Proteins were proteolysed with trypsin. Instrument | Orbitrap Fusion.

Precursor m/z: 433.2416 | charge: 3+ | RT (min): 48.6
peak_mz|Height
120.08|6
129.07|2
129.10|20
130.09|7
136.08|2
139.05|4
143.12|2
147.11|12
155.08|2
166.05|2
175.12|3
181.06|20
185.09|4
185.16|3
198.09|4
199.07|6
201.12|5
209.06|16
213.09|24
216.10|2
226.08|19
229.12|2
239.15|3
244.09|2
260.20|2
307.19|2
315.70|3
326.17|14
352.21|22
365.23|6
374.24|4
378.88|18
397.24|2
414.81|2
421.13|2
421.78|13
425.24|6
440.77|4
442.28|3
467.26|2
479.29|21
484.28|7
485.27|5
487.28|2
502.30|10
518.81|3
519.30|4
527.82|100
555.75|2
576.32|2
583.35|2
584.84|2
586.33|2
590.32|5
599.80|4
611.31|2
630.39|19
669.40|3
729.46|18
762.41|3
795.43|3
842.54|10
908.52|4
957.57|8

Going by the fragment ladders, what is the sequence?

The precursor at m/z 433.2416, charge 3+, has a neutral mass of 1296.703 Da.

From a start of water plus a proton (19.018), the y ions read from the C-terminal end:
y1 147.11: +128.09 = K
y2 260.20: +113.09 = L/I
y3 374.24: +114.04 = N
y4 502.30: +128.06 = Q
y5 630.39: +128.09 = K
y6 729.46: +99.07 = V
y7 842.54: +113.08 = L/I
y8 957.57: +115.03 = D
Mass difference, last y ion to MH+: 340.14 = an unresolved gap

These singly charged ions give only part of the sequence: <340.14>DLVKQNLK. Each L may be isoleucine.

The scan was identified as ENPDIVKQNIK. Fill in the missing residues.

340.14 Da is ENP, whose residues add up to 340.138.
The peptide's calculated mass is 1296.704 Da.

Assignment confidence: 0.99
What each peak is: 129.10: y1-H2O, 130.09: y1-NH3, 147.11: y1, 185.09: internal PD-CO, 201.12: internal DI-CO, 213.09: internal PD, 216.10: a2, 226.08: b2-H2O, 229.12: internal DI, 244.09: b2, 260.20: y2, 307.19: y5-NH3++, 315.70: y5++, 326.17: internal PDI, 352.21: y9+++, 365.23: y6++, 374.24: y3, 421.78: y7++, 425.24: internal PDIV, 479.29: y8++, 484.28: y4-H2O, 485.27: y4-NH3, 502.30: y4, 518.81: y9-H2O++, 519.30: y9-NH3++, 527.82: y9++, 576.32: y10-NH3++, 584.84: y10++, 630.39: y5, 729.46: y6, 842.54: y7, 957.57: y8